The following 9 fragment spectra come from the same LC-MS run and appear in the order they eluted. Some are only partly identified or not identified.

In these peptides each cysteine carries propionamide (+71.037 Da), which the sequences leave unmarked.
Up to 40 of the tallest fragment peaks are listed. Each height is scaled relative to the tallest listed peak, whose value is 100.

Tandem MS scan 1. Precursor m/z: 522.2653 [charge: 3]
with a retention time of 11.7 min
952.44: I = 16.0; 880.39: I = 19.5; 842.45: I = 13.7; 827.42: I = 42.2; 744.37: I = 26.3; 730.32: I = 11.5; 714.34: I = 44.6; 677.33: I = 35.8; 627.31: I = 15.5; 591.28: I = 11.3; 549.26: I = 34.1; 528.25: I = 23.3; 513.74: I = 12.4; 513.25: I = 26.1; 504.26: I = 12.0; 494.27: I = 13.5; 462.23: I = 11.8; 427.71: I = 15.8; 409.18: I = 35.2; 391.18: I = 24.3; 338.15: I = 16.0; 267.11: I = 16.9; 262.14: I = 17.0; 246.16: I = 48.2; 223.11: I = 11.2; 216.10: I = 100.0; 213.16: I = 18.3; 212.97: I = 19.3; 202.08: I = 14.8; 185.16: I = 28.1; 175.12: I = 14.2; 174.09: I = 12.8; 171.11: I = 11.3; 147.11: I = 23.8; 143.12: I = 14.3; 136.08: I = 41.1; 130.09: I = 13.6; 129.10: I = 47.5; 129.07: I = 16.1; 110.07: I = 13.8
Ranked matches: no confident match

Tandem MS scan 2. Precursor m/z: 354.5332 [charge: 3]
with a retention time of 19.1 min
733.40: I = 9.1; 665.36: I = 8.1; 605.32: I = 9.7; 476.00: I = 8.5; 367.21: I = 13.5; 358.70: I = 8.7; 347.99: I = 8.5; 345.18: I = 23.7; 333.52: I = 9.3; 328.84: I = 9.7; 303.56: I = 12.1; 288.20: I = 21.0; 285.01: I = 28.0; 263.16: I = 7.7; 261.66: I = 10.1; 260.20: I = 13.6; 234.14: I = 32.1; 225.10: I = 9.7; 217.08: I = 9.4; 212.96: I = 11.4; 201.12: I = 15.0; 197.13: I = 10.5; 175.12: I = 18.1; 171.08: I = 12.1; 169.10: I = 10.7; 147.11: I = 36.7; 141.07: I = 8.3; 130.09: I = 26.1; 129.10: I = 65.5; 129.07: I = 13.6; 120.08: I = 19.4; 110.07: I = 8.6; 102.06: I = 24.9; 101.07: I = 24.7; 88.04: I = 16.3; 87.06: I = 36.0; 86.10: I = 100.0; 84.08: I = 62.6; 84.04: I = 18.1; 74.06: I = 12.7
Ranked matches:
- NTLKELESK	0.65
What each peak is: y_1 = 147.11 | y_1++ = 74.06 | y_2 = 234.14 | y_5 = 605.32 | y_6 = 733.40 | y_6++ = 367.21 | y_1-H2O = 129.10 | y_1-NH3 = 130.09 | y_3-H2O = 345.18 | y_6-NH3++ = 358.70 | a_1 = 87.06 | Imm-E-H2O = 84.04 | Imm-K-NH3 = 84.08 | Imm-L/I = 86.10 | Imm-E = 102.06

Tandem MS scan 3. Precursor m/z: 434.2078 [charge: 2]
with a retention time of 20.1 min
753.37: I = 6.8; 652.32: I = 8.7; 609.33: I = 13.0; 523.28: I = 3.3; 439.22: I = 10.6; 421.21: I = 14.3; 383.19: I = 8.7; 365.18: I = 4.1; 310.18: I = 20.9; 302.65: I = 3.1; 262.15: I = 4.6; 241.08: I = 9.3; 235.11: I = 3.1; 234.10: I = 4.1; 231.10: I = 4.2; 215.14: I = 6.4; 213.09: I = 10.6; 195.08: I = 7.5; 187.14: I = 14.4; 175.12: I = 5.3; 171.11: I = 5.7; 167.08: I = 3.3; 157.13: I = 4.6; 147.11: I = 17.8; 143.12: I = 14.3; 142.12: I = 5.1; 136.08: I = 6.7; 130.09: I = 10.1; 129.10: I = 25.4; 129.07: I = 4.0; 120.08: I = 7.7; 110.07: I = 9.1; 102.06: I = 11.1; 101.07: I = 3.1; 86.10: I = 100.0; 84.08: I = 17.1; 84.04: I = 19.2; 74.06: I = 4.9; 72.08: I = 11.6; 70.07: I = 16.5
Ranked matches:
- EEGIEYK	0.80
What each peak is: y_1 = 147.11 | y_2 = 310.18 | y_3 = 439.22 | y_5 = 609.33 | y_1-H2O = 129.10 | y_1-NH3 = 130.09 | y_3-H2O = 421.21 | b_2-H2O = 241.08 | a_1 = 102.06 | a_2 = 231.10 | GI-CO internal = 143.12 | GI internal = 171.11 | Imm-E-H2O = 84.04 | Imm-K-NH3 = 84.08 | Imm-L/I = 86.10 | Imm-Y = 136.08

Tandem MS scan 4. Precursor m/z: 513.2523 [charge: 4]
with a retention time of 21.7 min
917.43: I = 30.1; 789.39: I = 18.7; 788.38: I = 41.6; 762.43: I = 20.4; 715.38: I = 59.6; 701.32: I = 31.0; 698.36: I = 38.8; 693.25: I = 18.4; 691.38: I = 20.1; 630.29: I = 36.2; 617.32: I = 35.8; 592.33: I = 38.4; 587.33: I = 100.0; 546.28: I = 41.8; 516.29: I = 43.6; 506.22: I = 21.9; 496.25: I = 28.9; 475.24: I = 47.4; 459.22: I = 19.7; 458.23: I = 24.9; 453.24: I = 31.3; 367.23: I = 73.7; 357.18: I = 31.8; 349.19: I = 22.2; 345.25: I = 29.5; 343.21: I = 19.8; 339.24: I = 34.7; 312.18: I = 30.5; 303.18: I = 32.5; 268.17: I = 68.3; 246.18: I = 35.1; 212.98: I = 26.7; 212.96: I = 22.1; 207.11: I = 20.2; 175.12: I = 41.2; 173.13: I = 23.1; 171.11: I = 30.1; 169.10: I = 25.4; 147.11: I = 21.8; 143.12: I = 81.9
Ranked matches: no reliable match

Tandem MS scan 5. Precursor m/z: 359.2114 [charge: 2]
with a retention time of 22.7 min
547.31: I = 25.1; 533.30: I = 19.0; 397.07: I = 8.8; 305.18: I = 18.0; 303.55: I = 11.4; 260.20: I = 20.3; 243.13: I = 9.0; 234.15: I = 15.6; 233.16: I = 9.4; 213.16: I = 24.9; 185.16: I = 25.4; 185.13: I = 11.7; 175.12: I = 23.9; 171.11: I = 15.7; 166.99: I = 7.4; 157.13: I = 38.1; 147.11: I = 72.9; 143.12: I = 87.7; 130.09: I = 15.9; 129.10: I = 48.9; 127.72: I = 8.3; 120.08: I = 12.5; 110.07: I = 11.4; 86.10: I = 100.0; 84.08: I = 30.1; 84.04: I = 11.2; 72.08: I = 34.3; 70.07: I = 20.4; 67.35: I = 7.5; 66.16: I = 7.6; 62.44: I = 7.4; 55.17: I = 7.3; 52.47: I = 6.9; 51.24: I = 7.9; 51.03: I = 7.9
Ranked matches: unassigned

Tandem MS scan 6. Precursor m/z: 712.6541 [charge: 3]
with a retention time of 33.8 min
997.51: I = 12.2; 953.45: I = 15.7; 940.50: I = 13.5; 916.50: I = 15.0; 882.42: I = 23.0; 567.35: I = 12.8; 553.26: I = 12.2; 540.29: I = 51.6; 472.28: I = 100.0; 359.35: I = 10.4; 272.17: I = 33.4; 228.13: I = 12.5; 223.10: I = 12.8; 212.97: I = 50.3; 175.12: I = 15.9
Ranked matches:
- LNSQDSYNNFANNNPGNPR	0.90
Molecular formula: C88H130N30O33
Order taken from the database: L1-N2, S3-F10, P15-N17
What each peak is: y_1 = 175.12 | y_2 = 272.17 | y_5 = 540.29 | y_8 = 882.42 | y_9 = 953.45 | b_2 = 228.13

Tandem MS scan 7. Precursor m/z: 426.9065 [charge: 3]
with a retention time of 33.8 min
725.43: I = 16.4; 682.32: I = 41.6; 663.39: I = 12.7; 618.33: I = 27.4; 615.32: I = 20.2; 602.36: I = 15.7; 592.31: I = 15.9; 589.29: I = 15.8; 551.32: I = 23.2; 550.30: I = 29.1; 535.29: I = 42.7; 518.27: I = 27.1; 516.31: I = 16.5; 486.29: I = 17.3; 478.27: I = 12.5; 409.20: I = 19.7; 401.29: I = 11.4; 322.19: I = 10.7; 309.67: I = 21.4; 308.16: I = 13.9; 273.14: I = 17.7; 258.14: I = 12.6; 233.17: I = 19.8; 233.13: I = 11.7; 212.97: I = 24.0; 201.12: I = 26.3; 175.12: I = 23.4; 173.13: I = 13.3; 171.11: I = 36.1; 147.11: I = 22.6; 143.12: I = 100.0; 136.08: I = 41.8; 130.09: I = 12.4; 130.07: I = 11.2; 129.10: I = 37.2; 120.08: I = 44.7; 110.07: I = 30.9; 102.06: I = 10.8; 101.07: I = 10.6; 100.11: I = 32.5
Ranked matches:
- KKDYEVDLLR	0.75
What each peak is: y_1 = 175.12 | y_3 = 401.29 | y_4 = 516.31 | b_2++ = 129.10 | b_4 = 535.29 | Imm-E = 102.06 | Imm-Y = 136.08

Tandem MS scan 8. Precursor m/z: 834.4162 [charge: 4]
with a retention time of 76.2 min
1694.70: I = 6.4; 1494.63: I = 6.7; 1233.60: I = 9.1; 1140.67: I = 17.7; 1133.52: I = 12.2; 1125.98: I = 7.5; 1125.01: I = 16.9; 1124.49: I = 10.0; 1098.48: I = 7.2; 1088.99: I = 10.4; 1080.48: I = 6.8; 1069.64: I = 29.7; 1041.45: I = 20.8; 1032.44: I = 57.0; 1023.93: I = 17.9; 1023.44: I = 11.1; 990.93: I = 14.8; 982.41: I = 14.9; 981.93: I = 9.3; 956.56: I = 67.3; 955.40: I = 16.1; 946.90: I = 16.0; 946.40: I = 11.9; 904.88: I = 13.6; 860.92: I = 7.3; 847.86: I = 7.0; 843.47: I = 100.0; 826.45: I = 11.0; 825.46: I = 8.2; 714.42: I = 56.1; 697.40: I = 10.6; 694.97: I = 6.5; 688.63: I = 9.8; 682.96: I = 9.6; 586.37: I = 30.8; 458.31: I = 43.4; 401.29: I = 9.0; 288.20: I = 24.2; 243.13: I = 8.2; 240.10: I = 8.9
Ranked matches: unknown

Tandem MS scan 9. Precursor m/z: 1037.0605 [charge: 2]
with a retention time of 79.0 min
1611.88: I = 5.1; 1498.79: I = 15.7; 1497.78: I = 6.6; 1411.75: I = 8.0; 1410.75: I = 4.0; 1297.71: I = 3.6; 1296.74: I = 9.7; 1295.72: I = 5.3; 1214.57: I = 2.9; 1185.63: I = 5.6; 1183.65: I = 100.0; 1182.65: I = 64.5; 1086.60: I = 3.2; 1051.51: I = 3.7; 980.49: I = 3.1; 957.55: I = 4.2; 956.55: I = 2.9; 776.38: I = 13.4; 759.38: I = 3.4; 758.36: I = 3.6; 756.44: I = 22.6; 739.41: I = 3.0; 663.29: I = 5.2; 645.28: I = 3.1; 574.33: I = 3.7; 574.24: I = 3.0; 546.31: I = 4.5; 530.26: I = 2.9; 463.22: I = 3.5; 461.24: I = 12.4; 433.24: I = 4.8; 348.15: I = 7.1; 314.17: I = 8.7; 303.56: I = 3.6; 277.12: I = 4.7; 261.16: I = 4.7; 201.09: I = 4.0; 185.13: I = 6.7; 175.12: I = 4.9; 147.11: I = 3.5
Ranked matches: none found

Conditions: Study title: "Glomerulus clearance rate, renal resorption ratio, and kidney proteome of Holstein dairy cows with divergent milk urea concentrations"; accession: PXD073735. The material is from Bos taurus. Sample details: strain: German Holstein; material: kidney cortex and medulla; medium: total mixed ration, 15% crude protein. Digestion: trypsin. For these measurements the instrument was Q Exactive HF.